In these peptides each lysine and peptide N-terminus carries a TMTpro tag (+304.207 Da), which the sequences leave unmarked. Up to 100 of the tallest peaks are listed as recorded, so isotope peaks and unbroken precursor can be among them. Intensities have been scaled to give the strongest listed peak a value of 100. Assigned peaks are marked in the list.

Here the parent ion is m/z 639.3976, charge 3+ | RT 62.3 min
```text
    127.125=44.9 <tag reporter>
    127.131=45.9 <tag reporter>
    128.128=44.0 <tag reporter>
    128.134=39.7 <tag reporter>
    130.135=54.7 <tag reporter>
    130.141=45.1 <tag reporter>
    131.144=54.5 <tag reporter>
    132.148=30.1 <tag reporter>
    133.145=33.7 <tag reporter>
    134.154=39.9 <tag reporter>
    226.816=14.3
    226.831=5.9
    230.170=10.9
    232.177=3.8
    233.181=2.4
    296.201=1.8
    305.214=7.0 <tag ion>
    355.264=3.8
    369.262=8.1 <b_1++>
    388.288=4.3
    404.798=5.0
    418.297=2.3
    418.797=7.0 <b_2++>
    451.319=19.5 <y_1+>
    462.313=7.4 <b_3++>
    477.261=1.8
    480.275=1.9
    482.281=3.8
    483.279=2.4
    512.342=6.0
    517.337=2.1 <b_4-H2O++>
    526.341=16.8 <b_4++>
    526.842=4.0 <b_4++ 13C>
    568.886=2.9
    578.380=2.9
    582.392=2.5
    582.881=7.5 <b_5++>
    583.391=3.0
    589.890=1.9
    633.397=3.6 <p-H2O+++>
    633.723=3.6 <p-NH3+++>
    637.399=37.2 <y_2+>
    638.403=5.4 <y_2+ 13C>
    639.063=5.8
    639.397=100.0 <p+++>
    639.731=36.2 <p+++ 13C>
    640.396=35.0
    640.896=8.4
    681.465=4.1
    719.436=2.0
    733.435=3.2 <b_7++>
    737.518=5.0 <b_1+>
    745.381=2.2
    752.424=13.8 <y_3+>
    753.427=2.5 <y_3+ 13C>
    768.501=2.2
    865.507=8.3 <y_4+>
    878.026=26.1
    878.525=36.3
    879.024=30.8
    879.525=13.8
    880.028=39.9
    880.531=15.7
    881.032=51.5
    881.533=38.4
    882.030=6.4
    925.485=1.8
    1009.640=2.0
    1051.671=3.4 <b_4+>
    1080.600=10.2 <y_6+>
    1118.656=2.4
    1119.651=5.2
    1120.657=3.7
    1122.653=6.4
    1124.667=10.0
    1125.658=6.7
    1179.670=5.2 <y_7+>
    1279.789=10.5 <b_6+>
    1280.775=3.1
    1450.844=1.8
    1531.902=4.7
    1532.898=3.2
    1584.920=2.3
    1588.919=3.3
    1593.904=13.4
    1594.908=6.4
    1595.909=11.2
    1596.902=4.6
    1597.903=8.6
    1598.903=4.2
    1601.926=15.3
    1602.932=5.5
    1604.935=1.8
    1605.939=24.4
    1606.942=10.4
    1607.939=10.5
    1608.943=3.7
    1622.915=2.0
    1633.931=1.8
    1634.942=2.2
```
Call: KVSQLDWK
Posterior probability: 99%
PTMs: only the fixed ones
Chemical formula: C70[13C]21H149N15[15N]6O22
Theoretical neutral mass: 1915.1713 Da
Precursor error: -0.2 ppm
Explained intensity: 57%
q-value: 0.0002
Neutral mass: 1915.171 Da
Order not shown by the fragments: none

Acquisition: Proteins were subjected to digestion with trypsin. MS/MS acquired on Orbitrap Fusion Lumos.